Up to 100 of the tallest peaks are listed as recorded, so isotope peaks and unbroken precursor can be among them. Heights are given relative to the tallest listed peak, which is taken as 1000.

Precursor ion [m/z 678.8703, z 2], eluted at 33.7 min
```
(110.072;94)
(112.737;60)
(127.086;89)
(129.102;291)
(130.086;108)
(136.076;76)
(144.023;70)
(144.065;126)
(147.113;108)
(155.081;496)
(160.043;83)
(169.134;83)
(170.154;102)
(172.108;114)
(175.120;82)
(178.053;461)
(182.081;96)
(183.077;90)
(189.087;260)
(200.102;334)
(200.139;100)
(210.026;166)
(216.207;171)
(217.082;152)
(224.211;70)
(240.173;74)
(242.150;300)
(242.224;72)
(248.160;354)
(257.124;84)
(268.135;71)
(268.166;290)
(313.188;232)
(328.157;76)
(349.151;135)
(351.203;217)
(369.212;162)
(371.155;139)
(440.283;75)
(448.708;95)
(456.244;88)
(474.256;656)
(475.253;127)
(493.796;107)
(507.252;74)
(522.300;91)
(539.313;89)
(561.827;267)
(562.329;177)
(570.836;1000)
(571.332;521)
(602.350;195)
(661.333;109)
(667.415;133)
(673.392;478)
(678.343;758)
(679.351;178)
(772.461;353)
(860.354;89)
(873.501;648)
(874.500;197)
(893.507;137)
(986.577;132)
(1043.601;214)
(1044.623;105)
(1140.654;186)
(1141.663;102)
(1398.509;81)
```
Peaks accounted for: 147.113 y1, 248.160 y2, 474.256 y4, 602.350 y5, 673.392 y6, 772.461 y7, 873.501 y8, 986.577 y9, 493.796 y9++, 1043.601 y10, 522.300 y10++, 1140.654 y11, 570.836 y11++, 217.082 b2, 371.155 b4, 129.102 y1-H2O, 130.086 y1-NH3, 456.244 y4-H2O, 561.827 y11-H2O++, 189.087 a2, 127.086 internal PG-CO, 155.081 internal PG, 200.139 internal AK, 268.166 internal PGL, 369.212 internal TPGL, 562.329 y11-H2O++ isotope, 571.332 y11++ isotope, 874.500 y8 isotope, 1141.663 y11 isotope
Top hit: DTPGLTVAKPETK
Chance of being right: 0.99
Formula: C59H101N15O21; Calculated monoisotopic mass: 1355.7296 Da; Precursor mass error: -2.7 ppm; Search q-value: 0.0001

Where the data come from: Protein digestion was performed with trypsin. Data were collected with HCD fragmentation on Q Exactive.